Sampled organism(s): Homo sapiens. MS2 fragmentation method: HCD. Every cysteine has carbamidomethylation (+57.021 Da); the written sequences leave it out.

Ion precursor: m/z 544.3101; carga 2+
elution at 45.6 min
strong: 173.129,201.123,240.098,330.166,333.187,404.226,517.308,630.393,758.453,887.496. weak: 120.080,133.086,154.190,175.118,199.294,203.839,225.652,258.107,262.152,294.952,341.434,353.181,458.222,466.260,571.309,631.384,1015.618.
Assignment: SLEQLIAASR
Certainty: 0.99
Modifications: none
Monoisotopic mass: 1086.6033 Da
Precursor mass error: +2.1 ppm
Share of listed intensity explained: 90%
Bond coverage: 8 of 9
Protein: DNA excision repair protein ERCC-1 (ERCC1, P07992)
Position in protein: 259-268
Order taken from the database: S1-L2
Annotation:
| m/z | ion |
|---|---|
| 173.129 | a2 |
| 175.118 | y1 |
| 201.123 | b2 |
| 240.098 | int(EQ-H2O) |
| 258.107 | int(EQ) |
| 262.152 | y2 |
| 330.166 | b3 |
| 333.187 | y3 |
| 404.226 | y4 |
| 458.222 | b4 |
| 517.308 | y5 |
| 571.309 | b5 |
| 630.393 | y6 |
| 758.453 | y7 |
| 887.496 | y8 |